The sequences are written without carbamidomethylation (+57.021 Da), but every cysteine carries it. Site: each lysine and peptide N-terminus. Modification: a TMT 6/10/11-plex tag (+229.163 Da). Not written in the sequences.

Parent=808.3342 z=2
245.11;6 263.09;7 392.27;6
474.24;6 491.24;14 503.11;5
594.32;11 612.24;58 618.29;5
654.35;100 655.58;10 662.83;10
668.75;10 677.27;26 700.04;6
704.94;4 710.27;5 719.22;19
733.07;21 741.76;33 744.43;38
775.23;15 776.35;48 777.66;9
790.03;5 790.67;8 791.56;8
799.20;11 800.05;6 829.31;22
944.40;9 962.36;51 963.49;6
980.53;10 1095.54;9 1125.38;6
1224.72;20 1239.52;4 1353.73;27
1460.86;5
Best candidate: FNYPDNDEEED
Est. probability: 0.99
Next best: none
Modifications: only the fixed ones; Elemental formula: C66[13C]4H95N14[15N]O29; Explained intensity: 44%; Cleavages seen: 7 of 10; Measured neutral mass: 1614.654 Da
Peak identities: 245.11 -> y2-H2O; 263.09 -> y2; 392.27 -> y3; 474.24 -> b2-NH3; 491.24 -> b2; 503.11 -> y4-H2O; 618.29 -> y5-H2O; 654.35 -> b3; 799.20 -> precursor-H2O^2; 944.40 -> y8-H2O; 962.36 -> y8; 980.53 -> b6; 1095.54 -> b7; 1125.38 -> y9; 1224.72 -> b8; 1239.52 -> y10; 1353.73 -> b9

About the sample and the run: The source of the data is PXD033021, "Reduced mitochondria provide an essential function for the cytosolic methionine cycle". The biological source of the sample is Paratrimastix pyriformis. Experimental condition: material: cells; tmt channels: differential centrifugation subcellular fractions (LOPIT). Proteins were cut into peptides with trypsin. Instrument and fragmentation method: Orbitrap Fusion, CID. Fragments were measured at unit resolution, so match them within 0.5 m/z.